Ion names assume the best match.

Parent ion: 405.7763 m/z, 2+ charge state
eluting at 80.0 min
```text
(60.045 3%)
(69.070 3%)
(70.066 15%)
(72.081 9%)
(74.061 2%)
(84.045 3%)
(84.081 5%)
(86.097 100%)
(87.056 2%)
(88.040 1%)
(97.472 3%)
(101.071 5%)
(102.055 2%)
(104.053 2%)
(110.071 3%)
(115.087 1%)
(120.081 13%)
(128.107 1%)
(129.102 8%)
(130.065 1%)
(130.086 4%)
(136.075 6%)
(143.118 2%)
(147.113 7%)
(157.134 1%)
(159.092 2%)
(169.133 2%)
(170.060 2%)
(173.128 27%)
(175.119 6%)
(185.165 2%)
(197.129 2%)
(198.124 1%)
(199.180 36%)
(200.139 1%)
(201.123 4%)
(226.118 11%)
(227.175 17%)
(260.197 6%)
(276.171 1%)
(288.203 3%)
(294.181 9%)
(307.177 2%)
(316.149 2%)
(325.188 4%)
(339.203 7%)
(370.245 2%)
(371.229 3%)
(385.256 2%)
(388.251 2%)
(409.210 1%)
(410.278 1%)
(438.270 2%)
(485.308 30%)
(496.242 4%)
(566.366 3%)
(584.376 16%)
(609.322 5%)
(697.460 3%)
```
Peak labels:
147.113,y1+
260.197,y2+
388.251,y3+
485.308,y4+
584.376,y5+
697.460,y6+
227.175,b2+
129.102,y1-H2O+
130.086,y1-NH3+
370.245,y3-H2O+
371.229,y3-NH3+
199.180,a2+
169.133,int(VP-CO)
197.129,int(VP)
198.124,int(PQ-CO)
226.118,int(PQ)
325.188,int(VPQ)
339.203,int(PQL)
438.270,int(IVPQ)
70.066,P immonium
72.081,V immonium
84.045,Q-NH3 immonium
84.081,K-NH3 immonium
86.097,L/I immonium
101.071,Q immonium
Peptide call: IIVPQLK - very strong, 99%
Mods: none
Precursor error: +0.7 ppm
Backbone bonds with an ion: 6 of 6
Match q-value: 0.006
Protein: Aminomethyltransferase, mitochondrial (Amt, Q8CFA2)
Protein positions: 307-313
Protein's organism: Mus musculus
Measured neutral mass: 809.538 Da

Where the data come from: The sample was sourced from Mus musculus. Protease for the digest: trypsin. Instrument: Q Exactive Plus; fragmentation: HCD.